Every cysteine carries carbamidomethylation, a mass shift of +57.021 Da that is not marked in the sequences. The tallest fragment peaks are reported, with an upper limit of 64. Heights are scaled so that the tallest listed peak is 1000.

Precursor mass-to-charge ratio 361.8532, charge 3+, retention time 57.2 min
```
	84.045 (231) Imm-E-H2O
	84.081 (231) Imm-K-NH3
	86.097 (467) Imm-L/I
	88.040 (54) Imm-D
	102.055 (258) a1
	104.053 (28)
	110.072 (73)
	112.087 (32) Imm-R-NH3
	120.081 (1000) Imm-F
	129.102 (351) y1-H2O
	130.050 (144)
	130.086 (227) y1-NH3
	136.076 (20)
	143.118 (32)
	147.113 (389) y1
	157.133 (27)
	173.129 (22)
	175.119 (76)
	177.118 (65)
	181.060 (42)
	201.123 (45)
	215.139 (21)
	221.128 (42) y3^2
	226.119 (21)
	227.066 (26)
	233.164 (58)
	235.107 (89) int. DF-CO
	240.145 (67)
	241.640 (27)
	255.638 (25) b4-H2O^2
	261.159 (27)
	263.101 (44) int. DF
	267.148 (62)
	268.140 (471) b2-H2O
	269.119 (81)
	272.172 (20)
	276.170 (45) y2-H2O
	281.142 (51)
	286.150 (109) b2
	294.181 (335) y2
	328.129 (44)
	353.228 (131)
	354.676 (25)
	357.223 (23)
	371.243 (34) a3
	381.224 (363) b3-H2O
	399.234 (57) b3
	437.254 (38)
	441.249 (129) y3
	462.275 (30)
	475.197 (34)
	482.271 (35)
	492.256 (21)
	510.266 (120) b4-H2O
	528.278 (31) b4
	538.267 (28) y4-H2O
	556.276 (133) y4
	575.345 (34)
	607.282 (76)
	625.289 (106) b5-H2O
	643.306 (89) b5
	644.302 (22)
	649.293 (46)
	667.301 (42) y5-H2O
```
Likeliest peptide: ERLEDFFK [very strong]
Calculated monoisotopic mass: 1082.5397 Da | Precursor mass error: -1.7 ppm | Matched intensity: 78% | Backbone bonds with an ion: 6 of 7 | Protein's organism: Nasonia vitripennis | Measured neutral mass: 1082.538 Da

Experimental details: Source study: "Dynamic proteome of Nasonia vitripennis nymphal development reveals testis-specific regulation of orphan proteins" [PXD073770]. Species of origin: Nasonia vitripennis. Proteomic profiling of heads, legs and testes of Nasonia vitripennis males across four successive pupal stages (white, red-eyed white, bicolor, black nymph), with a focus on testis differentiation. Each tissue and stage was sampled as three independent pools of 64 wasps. Proteolytic enzyme: trypsin. Analysis was carried out on Q Exactive HF.